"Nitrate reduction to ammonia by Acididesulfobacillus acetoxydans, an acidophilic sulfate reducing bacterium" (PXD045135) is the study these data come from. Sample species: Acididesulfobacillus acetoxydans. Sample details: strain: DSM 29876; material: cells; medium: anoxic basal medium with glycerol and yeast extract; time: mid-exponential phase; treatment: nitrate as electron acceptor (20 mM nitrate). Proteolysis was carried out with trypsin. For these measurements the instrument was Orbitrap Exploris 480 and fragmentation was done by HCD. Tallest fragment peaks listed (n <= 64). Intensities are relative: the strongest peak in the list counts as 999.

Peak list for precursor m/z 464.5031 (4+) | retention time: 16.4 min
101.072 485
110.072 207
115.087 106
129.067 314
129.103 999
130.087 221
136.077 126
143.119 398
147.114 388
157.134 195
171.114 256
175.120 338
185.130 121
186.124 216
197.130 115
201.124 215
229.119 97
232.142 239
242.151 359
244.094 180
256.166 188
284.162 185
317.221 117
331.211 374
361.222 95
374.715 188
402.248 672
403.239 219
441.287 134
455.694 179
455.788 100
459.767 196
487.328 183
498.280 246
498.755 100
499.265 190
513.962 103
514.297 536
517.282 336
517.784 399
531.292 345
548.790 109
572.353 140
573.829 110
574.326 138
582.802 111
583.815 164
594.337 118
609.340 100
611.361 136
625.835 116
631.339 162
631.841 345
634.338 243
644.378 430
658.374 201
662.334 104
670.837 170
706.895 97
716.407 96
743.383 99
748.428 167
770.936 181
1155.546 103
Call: GKPEYVHTLNGSGLAVGR [90%]
Modified residues: none | Molecular formula: C81H131N25O25 | Calculated mass: 1853.9748 Da | Error: +4.6 ppm | Bond coverage: 8 of 17 | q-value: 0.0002 | Protein's organism: Acididesulfobacillus acetoxydans | Measured neutral mass: 1853.983 Da
Peak labels: y1 = 175.12, y2 = 232.14, y3 = 331.21, y4 = 402.25, y6 = 572.35, y8 = 716.41, b2 = 186.12, b13^2 = 670.84, GLA internal = 242.15, imm H = 110.07, imm Y = 136.08
Apparently also in the isolation window: GADIDGIHIHSVR, 3+, precursor 463.91. Ions: b2 = 129.07, b3 = 244.09, y3 = 361.22, y4 = 498.28, y5 = 611.36, y6 = 748.43